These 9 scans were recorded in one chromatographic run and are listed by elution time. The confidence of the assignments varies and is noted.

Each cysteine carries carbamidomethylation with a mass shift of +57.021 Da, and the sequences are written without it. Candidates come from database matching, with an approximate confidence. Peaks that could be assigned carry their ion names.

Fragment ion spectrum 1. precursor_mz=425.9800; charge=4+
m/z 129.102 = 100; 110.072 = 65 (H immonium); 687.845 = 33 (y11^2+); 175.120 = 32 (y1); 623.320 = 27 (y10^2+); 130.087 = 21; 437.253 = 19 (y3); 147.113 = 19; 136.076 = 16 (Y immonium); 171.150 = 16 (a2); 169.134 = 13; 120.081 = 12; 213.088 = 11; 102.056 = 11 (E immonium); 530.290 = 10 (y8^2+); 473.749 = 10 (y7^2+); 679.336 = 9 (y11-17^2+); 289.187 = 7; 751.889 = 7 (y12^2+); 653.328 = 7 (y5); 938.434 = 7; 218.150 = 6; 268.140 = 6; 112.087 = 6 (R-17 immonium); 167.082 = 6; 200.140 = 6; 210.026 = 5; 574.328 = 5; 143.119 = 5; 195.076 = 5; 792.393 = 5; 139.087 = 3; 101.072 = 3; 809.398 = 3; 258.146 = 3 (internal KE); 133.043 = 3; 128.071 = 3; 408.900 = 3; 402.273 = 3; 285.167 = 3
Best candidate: VVKEGELHRTDYVR - 0.90
Monoisotopic mass: 1699.9006 Da | Error: -5.7 ppm | Protein: Cilia- and flagella-associated protein 57 (CFAP57, Q96MR6) | Stretches of unproven order: G5-E6, H8-R9, T10-D11, Y12-V13

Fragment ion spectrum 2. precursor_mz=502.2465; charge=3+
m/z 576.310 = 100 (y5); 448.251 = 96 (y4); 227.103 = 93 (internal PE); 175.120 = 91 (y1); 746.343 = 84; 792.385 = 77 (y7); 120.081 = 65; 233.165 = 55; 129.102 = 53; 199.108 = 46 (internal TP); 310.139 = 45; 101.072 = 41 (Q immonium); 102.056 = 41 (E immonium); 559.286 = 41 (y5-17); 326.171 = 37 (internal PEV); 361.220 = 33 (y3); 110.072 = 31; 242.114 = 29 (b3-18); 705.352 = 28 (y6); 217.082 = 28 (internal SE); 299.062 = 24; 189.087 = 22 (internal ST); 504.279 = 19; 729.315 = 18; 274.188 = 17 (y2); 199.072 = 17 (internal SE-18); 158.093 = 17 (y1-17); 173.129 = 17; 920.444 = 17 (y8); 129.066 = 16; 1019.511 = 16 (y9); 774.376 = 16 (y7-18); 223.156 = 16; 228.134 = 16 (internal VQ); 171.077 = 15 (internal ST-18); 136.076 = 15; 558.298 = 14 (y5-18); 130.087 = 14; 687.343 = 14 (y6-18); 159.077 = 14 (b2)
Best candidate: ASTPEVQSEQSSVR - 0.99
Monoisotopic mass: 1503.7165 Da | Error: +0.8 ppm | Protein: Sperm acrosome membrane-associated protein 1 (SPACA1, Q9HBV2) | Stretches of unproven order: A1-S2, T3-E5

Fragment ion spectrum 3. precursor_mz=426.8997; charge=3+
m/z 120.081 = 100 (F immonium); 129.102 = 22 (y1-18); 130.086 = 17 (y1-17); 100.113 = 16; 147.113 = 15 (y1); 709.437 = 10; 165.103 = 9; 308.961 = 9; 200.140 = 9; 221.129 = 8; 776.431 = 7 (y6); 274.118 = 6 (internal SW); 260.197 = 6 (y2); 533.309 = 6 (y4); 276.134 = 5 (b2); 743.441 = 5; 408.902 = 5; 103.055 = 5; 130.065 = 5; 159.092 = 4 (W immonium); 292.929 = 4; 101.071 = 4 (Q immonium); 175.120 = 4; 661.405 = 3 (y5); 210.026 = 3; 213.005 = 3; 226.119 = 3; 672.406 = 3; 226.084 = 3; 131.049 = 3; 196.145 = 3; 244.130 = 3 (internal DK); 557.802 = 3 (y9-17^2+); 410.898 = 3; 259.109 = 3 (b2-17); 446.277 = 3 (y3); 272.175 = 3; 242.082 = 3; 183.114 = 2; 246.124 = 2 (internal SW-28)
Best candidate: FQNIDKSWIK - 0.99
Monoisotopic mass: 1277.6768 Da | Error: +0.4 ppm | Protein: Dynein axonemal heavy chain 8 (DNAH8, Q96JB1) | Stretches of unproven order: F1-Q2, N3-I4

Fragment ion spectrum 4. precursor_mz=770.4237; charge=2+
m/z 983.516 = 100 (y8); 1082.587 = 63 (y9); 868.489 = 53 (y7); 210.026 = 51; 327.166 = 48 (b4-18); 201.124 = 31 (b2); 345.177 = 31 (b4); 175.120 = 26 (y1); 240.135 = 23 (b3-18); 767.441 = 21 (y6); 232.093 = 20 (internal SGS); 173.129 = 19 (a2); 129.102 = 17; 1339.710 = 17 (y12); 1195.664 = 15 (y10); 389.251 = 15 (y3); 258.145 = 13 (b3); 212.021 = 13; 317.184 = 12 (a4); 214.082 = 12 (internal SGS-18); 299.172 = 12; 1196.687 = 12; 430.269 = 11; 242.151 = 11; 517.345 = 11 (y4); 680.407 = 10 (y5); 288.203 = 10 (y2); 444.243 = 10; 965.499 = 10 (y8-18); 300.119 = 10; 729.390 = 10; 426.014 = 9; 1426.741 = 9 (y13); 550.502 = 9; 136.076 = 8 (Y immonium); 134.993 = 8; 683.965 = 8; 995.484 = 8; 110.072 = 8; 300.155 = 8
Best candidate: ISGSLVDTSYKTLR - 0.99
Monoisotopic mass: 1538.8304 Da | Error: +1.6 ppm | Protein: Nucleoporin NDC1 (NDC1, Q9BTX1) | Stretches of unproven order: none

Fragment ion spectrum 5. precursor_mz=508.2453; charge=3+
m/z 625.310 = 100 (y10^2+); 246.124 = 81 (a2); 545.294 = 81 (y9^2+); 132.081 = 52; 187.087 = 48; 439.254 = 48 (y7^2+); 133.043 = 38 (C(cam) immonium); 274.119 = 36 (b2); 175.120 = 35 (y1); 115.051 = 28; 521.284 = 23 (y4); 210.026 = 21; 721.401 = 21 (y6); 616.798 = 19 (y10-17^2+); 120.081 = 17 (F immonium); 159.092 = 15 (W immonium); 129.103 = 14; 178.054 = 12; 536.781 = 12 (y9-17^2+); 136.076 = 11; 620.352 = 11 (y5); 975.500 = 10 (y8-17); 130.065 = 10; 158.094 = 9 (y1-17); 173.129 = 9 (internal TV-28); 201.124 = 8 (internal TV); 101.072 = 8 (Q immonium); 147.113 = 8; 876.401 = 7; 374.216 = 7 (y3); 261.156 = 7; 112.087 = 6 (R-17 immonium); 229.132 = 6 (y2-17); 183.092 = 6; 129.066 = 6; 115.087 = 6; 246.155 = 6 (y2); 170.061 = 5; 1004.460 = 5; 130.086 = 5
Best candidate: SWCPDRTVFQAR - 0.99
Monoisotopic mass: 1521.7147 Da | Error: -0.4 ppm | Protein: Dynein axonemal heavy chain 8 (DNAH8, Q96JB1) | Stretches of unproven order: S1-W2, P4-D5

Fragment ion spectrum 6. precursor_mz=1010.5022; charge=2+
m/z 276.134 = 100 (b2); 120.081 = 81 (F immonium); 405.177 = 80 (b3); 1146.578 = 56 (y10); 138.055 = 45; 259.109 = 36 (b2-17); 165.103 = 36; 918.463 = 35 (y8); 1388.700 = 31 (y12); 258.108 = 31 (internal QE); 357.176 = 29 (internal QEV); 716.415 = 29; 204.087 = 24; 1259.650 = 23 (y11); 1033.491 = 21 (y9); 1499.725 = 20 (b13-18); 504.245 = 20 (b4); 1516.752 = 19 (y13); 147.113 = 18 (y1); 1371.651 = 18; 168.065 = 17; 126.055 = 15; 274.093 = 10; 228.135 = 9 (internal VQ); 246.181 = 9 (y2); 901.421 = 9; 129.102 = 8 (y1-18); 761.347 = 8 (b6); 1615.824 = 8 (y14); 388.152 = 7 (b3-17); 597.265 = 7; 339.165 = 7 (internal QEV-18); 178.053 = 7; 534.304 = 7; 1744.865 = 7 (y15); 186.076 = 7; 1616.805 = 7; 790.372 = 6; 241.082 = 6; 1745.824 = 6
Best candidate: FQEVQEILDSDRGQEVK - 0.99
Monoisotopic mass: 2018.9909 Da | Error: -0.5 ppm | Protein: Dynein axonemal heavy chain 10 (DNAH10, Q8IVF4) | Stretches of unproven order: F1-Q2, S10-E15

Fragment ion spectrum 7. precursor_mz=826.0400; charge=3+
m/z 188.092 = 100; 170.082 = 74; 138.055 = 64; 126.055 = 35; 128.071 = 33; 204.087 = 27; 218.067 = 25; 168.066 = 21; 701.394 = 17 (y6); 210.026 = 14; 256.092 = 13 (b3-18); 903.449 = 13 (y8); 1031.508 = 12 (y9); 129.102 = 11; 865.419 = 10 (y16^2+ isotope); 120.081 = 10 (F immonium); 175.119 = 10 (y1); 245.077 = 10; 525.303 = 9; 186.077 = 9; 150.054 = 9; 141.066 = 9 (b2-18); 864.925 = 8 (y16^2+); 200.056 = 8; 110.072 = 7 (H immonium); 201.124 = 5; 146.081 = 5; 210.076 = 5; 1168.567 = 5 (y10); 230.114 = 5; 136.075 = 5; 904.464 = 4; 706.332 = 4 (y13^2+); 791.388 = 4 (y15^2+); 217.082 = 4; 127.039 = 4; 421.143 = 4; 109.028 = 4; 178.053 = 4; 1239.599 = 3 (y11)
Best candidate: GTDEQTDFGLGDAHQSDGLNLER picked at isotope +1 - 0.90
Monoisotopic mass: 2474.0946 Da | Protein: Androglobin (ADGB, Q8N7X0) | Stretches of unproven order: G1-D7, G9-L10, G11-D12, S16-D17, G18-E22

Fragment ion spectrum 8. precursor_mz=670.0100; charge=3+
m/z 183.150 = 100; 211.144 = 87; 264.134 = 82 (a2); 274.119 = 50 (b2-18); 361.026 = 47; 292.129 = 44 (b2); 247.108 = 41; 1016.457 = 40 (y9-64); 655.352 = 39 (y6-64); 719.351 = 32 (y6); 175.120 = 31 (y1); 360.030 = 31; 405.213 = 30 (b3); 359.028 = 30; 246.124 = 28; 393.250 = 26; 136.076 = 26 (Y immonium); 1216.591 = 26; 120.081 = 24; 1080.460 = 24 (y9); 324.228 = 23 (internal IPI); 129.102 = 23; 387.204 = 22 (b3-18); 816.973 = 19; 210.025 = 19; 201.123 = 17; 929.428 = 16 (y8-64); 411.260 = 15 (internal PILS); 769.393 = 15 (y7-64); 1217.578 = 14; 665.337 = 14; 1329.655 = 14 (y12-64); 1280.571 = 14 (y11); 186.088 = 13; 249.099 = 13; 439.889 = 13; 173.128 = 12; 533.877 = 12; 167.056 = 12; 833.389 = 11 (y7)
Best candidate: QYIPILSISCNPGM(ox)KDR - 0.90
Monoisotopic mass: 2006.9918 Da | Error: +8.2 ppm | Protein: Dynein axonemal heavy chain 3 (DNAH3, Q8TD57) | Stretches of unproven order: Q1-Y2, P4-L6, S7-I8, S9-C10, P12-D16

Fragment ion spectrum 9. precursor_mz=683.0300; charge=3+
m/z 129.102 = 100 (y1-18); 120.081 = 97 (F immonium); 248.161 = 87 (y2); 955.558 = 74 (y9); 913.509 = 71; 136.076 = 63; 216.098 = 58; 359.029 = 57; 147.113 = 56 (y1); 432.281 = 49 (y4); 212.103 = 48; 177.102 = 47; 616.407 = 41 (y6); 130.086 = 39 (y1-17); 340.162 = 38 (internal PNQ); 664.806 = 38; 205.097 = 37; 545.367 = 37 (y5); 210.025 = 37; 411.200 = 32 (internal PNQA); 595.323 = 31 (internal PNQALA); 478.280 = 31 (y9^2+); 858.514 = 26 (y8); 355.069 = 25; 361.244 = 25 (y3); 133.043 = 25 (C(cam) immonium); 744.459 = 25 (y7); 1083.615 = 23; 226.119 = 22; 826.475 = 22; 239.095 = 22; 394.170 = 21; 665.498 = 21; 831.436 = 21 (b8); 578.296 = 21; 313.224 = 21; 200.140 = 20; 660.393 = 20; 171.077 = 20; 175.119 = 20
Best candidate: N(deam)GVNLKGFCTPNQALAITK - 0.75; else NGVN(deam)LKGFCTPNQALAITK - 0.10; else other - 0.15
The peaks do not settle the modification site.
Protein: Nuclear pore membrane glycoprotein 210-like (NUP210L, Q5VU65)

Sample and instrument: Source species: Homo sapiens. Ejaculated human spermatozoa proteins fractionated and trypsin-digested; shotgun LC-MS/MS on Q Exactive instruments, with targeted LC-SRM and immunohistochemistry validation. Recorded for this sample: material: ejaculated spermatozoa. Cleaved with trypsin. The peptide ions were fragmented by HCD.